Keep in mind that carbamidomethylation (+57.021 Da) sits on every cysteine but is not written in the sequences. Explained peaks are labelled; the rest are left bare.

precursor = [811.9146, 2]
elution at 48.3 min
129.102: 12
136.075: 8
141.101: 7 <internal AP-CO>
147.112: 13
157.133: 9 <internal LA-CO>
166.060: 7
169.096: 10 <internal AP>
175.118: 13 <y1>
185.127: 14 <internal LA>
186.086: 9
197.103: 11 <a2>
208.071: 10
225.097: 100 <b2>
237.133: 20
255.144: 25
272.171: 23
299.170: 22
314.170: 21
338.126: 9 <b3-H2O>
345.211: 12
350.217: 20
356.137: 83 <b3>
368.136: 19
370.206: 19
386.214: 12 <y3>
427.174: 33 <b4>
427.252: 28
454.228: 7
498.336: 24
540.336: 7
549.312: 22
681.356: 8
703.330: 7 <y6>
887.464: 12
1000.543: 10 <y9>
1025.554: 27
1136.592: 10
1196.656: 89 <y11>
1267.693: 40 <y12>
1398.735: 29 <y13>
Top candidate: SHMAPVLALSTEPNR
Probability correct: 0.98
PTMs: none | Chemical formula: C69H115N21O22S | Precursor mass error: -6.1 ppm | Share of listed intensity explained: 55% | Bond coverage: 7 of 14 | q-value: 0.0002 | Source protein: WD repeat-containing protein 90 (Wdr90, Q6ZPG2) | Protein positions: 760-774 | Species: Mus musculus

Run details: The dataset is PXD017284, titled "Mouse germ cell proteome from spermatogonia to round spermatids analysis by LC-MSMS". Species of origin: Mus musculus. The sample: material: male germ cells; fraction: fraction 3. Proteolysis: trypsin. How were the spectra acquired? On Q Exactive HF, using HCD.